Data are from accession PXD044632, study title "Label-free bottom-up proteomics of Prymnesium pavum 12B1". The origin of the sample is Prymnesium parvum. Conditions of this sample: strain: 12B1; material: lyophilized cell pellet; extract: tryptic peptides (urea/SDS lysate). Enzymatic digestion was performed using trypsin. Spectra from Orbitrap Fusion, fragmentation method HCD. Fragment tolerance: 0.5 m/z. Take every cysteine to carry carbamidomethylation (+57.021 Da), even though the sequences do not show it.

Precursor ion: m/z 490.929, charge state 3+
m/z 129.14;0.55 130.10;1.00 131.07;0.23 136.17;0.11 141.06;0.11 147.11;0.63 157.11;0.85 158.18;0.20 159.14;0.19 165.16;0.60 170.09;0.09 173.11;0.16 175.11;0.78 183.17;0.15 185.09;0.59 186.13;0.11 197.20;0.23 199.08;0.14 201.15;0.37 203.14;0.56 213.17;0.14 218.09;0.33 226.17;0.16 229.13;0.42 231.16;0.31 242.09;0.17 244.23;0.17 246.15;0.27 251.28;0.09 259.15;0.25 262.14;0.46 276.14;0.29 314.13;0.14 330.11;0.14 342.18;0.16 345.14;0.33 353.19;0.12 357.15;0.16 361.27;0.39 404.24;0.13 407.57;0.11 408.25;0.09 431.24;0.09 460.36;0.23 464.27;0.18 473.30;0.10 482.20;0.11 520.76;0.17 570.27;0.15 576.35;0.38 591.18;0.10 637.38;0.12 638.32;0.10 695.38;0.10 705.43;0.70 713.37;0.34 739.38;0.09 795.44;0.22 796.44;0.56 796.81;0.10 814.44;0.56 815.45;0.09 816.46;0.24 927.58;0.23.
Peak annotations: 129.14 = y1-H2O | 147.11 = y1 | 175.11 = a2 | 185.09 = b2-H2O | 203.14 = b2 | 218.09 = y2 | 314.13 = b3-H2O | 357.15 = y7 2+ | 404.24 = y4 | 431.24 = b4 | 464.27 = y9 2+ | 520.76 = y10 2+ | 570.27 = y11 2+ | 576.35 = y6 | 695.38 = y7-H2O | 713.37 = y7 | 814.44 = y8 | 815.45 = y8 iso1 | 927.58 = y9
Putative IDs:
1. TTEVLLTHGDSVAK	99%
Modified residues: none
Formula: C63H107N17O23
Theoretical neutral mass: 1469.7726 Da
Backbone bonds with an ion: 10 of 13
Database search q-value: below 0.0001
Protein match: GMP synthase (glutamine-hydrolyzing) (AB1Y20_015464, A0AB34K0I9)
Residues: 123-136
Species: Prymnesium parvum
Order not shown by the fragments: G9-D10, S11-V12